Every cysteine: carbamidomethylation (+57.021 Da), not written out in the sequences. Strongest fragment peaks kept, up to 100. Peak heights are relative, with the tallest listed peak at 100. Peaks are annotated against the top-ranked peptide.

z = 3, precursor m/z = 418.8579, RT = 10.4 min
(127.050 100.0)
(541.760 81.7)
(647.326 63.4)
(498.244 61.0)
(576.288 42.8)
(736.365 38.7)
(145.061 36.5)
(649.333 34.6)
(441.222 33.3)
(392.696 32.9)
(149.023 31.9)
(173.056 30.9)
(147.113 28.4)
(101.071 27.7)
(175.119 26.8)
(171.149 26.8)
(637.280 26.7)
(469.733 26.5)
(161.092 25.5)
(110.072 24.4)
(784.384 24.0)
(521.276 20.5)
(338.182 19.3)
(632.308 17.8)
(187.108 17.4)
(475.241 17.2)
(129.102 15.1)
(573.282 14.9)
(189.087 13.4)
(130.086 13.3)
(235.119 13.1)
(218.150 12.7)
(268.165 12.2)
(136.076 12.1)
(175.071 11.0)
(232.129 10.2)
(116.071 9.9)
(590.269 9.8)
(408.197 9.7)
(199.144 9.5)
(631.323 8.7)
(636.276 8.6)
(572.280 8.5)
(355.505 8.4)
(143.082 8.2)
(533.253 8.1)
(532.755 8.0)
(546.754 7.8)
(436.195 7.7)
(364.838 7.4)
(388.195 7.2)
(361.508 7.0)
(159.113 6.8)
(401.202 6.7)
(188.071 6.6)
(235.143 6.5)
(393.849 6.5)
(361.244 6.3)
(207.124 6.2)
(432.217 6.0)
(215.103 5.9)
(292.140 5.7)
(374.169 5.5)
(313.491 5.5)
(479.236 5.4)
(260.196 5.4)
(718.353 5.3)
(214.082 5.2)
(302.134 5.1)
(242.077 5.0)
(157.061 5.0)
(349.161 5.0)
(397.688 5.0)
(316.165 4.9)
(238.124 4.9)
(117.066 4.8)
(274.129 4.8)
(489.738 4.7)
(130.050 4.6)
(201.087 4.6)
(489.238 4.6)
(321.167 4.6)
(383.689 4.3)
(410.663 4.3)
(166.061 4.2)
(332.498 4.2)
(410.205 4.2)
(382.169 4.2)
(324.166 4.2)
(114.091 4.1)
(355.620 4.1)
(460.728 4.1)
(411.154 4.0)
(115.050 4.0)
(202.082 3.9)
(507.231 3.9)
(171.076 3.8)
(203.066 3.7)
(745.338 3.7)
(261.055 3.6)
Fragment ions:
y1: 175.119
y2: 338.182
y3: 475.241
y3++: 238.124
y4: 576.288
y5: 647.326
y5++: 324.166
y6: 784.384
y6++: 392.696
y7++: 441.222
y8++: 469.733
y9++: 498.244
y9+++: 332.498
y10++: 541.760
y10+++: 361.508
b2: 173.056
y6-H2O++: 383.689
y7-H2O++: 432.217
y8-H2O++: 460.728
y9-H2O++: 489.238
y10-H2O++: 532.755
y11-H2O++: 590.269
b3-H2O: 242.077
a2: 145.061
internal-GG: 115.050
internal-DS-CO: 175.071
internal-SGG: 202.082
internal-DS: 203.066
internal-PH-CO: 207.124
internal-PH: 235.119
internal-GPH: 292.140
internal-GGPH: 349.161
Imm-H: 110.072
Imm-Y: 136.076
y9-H2O++ iso1: 489.738
y10-H2O++ iso1: 533.253
Suggested sequence: GDSGGPHATHYR (confident, 99%)
PTMs: none
Calculated monoisotopic mass: 1253.5537 Da
Cleavages seen: 10 of 11
Protein: Coagulation factor VII (F7, P08709)
Residues: 402-413
Organism: Homo sapiens
Neutral mass: 1253.552 Da
Stretches of unproven order: G1-D2

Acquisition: Organism(s): Homo sapiens. Protein digestion was performed with trypsin. Fragmentation by HCD.